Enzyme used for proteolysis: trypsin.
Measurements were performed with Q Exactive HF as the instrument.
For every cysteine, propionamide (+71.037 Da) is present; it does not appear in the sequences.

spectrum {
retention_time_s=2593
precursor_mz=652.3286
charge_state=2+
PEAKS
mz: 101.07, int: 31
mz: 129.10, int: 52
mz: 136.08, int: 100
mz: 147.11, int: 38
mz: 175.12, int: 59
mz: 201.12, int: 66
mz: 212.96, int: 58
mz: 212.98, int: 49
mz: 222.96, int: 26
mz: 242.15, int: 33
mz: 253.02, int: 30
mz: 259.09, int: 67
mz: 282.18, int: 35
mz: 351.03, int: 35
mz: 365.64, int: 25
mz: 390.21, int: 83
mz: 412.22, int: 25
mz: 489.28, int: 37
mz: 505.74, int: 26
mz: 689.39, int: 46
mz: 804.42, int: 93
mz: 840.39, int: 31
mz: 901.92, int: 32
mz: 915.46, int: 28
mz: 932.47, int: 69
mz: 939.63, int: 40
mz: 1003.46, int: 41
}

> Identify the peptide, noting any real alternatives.
EEIQDSLVSQR (99%)

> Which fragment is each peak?
804.42 [y7]; 390.21 [y3]; 932.47 [y8]; 259.09 [b2]; 175.12 [y1]; 689.39 [y6]; 489.28 [y4]; 101.07 [imm. Q]; 915.46 [y8-NH3]

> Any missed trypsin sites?
Count: 0.